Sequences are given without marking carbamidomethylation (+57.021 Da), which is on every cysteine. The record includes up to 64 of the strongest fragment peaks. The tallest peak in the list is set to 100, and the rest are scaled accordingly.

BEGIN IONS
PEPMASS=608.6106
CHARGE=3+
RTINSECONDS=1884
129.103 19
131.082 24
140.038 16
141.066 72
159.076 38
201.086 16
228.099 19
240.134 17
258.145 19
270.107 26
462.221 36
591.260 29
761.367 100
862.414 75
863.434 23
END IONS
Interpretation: GTEASSGTEAATGLEGEEK
Probability correct: 0.90
Elemental formula: C72H118N20O35
Calculated mass: 1822.8068 Da
Bond coverage: 5 of 18
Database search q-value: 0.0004
Source protein: pre-rRNA 2'-O-ribose RNA methyltransferase FTSJ3 (FTSJ3, Q8IY81)
Residues: 594-612
Protein's organism: Homo sapiens
Residues the ladder does not order: G1-T2, E3-A11, G13-L14, G16-K19
Peak identities: y1-H2O 129.103, a2 131.082, b2-H2O 141.066, b2 159.076, int(EA) 201.086, y2-H2O 258.145, b3-H2O 270.107, y4 462.221, y5 591.260, y7 761.367, y8 862.414

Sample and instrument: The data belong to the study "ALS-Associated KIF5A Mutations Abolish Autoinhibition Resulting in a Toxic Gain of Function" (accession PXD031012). Species of origin: Homo sapiens. The sample: strain: SK-N-AS; material: cell lysate; genotype: V5-KIF5A wild type; treatment: anti-V5 immunoprecipitation; time: 24 h after transfection; extract: V5 immunoprecipitate eluate; method: nanoLC C18, positive mode, DDA, Q Exactive. The protein sample was treated with trypsin for digestion.